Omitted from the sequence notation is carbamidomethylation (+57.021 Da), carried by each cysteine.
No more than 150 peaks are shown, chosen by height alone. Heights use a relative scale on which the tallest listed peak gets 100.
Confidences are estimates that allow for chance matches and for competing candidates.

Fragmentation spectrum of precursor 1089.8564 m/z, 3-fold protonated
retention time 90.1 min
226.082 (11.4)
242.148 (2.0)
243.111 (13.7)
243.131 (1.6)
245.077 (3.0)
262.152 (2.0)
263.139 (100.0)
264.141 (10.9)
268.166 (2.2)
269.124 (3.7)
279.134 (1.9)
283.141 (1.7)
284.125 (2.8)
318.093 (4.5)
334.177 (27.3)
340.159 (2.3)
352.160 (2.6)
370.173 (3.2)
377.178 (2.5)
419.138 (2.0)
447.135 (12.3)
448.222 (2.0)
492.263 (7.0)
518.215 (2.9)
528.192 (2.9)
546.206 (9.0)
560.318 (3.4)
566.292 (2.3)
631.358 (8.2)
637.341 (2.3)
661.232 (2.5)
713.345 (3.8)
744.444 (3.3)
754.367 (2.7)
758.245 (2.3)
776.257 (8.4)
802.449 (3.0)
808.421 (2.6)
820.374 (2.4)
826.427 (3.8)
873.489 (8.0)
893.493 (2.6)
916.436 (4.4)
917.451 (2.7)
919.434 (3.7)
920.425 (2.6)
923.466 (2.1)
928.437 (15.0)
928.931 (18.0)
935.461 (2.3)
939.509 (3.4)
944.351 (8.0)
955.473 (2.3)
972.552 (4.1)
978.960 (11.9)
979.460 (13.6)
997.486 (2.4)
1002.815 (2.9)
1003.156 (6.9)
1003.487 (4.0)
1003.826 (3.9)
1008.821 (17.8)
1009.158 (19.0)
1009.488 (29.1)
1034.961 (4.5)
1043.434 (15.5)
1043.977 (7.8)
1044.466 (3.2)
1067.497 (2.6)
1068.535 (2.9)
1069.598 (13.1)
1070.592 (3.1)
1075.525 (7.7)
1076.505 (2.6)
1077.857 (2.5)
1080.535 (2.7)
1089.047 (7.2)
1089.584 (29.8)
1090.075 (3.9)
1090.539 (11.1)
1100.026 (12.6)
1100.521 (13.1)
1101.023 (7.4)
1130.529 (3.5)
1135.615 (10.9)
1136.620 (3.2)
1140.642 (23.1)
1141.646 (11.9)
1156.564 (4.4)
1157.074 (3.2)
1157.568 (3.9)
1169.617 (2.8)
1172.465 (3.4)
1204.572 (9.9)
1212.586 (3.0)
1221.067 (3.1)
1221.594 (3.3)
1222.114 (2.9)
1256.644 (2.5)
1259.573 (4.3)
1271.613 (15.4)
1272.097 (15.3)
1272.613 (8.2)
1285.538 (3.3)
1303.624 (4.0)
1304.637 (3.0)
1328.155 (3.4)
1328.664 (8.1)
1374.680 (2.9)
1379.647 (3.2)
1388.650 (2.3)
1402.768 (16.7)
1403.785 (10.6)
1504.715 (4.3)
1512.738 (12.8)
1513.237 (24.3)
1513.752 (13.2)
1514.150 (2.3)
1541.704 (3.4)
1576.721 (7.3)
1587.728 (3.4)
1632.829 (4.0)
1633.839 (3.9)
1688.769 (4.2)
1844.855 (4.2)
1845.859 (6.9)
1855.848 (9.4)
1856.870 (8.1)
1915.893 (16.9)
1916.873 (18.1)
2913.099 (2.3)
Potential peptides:
  NQPGNTLTEILETPATAQQEVDHATDMVSR as its M+1 isotope [0.90]
Mods: none; Formula: C135H220N40O52S; Theoretical neutral mass: 3265.5521 Da; Matched intensity: 31%; Source protein: Ras GTPase-activating-like protein IQGAP2 (IQGAP2, Q13576); Location: 1313-1342; Species: Homo sapiens; Observed mass: 3266.547 Da (M+1 peak); Order taken from the database: N1-Q2, G4-T6, T8-E9, L11-E12, P14-Q19, V21-D22, H23-D26, M27-V28, S29-R30
Marked peaks: 262.15 [y2], 492.26 [y4], 916.44 [y8], 1130.53 [y10], 1259.57 [y11], 928.44 [y17^2], 978.96 [y18^2], 1100.03 [y20^2], 1156.56 [y21^2], 1271.61 [y23^2], 1328.16 [y24^2], 1512.74 [y28^2], 1008.82 [y28^3], 243.11 [b2], 340.16 [b3], 1068.54 [b10], 919.43 [y17-H2O^2], 1034.96 [y19-NH3^2], 226.08 [b2-NH3], 1379.65 [b26-NH3^2], 269.12 [internal PGN], 283.14 [internal QPG], 352.16 [internal VDH], 370.17 [internal PGNT], 928.93 [y17^2+i], 979.46 [y18^2+i], 1009.16 [y28^3+i], 1009.49 [y28^3+2i], 1100.52 [y20^2+i], 1101.02 [y20^2+2i], 1157.07 [y21^2+i], 1157.57 [y21^2+2i], 1328.66 [y24^2+i], 1513.24 [y28^2+i]
Probably mixed in: SDDEVDDPAVELKQFGVAPF/2 at m/z 1089.52, with 263.14 [y2], 318.09 [b3], 334.18 [y3], 447.14 [b4], 546.21 [b5], 637.34 [y6], 661.23 [b6], 776.26 [b7], 893.49 [y8], 944.35 [b9], 1135.62 [y10], 1172.47 [b11], 1402.77 [y13], 1541.70 [b14], 1632.83 [y15], 1688.77 [b15], 1844.86 [b17], 1915.89 [b18]

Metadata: The analysed material came from Homo sapiens. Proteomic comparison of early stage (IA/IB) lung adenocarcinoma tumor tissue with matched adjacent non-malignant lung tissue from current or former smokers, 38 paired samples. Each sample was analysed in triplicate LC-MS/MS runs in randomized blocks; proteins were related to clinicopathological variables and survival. Conditions of this sample: material: lung tissue; clinical group: lung adenocarcinoma tumor; method: nanoLC-MS/MS, Q Exactive Plus, data-dependent, label-free. Proteins were digested with trypsin. The data were collected using HCD fragmentation.